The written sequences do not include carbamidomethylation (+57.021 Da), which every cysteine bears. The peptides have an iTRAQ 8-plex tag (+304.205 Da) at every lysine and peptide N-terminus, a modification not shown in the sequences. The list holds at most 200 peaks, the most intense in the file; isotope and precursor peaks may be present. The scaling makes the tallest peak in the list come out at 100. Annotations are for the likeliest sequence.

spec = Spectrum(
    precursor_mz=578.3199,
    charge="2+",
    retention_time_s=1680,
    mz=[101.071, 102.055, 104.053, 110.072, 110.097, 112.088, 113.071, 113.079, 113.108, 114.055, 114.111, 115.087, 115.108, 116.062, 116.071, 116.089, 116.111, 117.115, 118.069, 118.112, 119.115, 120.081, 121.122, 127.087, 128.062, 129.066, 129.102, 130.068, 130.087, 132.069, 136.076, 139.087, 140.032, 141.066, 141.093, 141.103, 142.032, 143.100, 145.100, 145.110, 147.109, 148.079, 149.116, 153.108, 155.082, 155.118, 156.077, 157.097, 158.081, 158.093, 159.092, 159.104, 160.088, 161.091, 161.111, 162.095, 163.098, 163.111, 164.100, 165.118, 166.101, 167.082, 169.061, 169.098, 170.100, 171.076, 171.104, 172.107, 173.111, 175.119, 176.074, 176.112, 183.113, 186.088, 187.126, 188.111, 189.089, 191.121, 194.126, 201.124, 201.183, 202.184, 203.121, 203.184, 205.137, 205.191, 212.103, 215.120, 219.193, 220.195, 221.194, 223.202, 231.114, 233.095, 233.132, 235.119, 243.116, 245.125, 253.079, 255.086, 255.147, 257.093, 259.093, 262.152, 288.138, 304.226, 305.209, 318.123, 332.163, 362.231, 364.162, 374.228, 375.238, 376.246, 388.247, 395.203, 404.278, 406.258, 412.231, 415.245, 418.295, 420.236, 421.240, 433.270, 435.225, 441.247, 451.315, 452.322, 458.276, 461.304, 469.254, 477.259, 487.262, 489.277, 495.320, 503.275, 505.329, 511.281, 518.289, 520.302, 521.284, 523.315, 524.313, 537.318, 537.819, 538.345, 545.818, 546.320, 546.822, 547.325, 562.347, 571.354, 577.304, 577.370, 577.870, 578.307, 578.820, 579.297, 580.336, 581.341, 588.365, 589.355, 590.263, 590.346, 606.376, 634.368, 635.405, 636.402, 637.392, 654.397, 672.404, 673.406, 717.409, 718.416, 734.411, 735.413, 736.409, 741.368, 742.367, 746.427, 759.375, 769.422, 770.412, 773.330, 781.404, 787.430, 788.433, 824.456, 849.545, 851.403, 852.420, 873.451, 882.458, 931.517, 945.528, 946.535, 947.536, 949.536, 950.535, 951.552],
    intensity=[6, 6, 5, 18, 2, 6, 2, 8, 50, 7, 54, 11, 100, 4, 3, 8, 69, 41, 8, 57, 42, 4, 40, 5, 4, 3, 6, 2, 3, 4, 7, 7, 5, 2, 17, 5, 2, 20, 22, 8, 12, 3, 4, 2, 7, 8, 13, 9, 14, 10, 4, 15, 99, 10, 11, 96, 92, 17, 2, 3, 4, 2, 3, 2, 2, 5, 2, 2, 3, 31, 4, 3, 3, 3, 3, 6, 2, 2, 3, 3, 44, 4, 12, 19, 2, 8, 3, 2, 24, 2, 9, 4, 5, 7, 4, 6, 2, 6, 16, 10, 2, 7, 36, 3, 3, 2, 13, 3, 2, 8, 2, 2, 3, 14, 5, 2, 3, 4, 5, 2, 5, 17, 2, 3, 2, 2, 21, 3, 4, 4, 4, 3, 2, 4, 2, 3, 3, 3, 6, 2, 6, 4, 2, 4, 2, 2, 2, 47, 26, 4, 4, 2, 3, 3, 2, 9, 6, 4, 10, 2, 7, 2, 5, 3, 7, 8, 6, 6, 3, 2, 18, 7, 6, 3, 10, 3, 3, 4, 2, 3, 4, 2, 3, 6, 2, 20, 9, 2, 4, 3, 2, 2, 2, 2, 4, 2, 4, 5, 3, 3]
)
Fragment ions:
m/z 115.108: reporter ion
m/z 116.111: reporter ion
m/z 118.112: reporter ion
m/z 114.111: reporter ion
m/z 113.108: reporter ion
m/z 546.320: precursor-CH4SO²⁺
m/z 119.115: reporter ion
m/z 117.115: reporter ion
m/z 121.122: reporter ion
m/z 175.119: y1
m/z 546.822: precursor-CH4SO²⁺ M+1
m/z 672.404: y6-CH4SO
m/z 420.236: b1
m/z 305.209: tag ion
m/z 158.093: y1-NH3
m/z 634.368: b3
m/z 673.406: y6-CH4SO M+1
m/z 606.376: a3
m/z 717.409: b4-CH4SO
m/z 245.125: y2-NH3
m/z 521.284: b2
m/z 112.088: imm. R-NH3
m/z 104.053: imm. M
m/z 547.325: precursor-CH4SO²⁺ M+2
m/z 718.416: b4-CH4SO M+1
m/z 375.238: y3
m/z 503.275: b2-H2O
m/z 262.152: y2
m/z 421.240: b1 M+1
m/z 781.404: b4
m/z 571.354: y5-CH4SO
Possible identities:
1) DTLM(ox)ISR, probability 90%
Chemical formula: C41[13C]7H86N13[15N]O16S; Measured neutral mass: 1154.625 Da; Stretches of unproven order: none
Probable second peptide in the scan: AFGPGLQGGSAGSPAR, charge 3, m/z 578.65; its peaks: y5 487.262, b2 523.315, b3 580.336, b5 734.411, y9 759.375

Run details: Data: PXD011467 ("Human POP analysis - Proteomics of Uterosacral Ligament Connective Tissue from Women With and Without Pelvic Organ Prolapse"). Source species: Homo sapiens. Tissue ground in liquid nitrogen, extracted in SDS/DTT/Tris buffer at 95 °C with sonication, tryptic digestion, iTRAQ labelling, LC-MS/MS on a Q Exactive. Sample details: material: uterosacral ligament connective tissue. The peptides come from proteins digested with trypsin. Instrument: Q Exactive.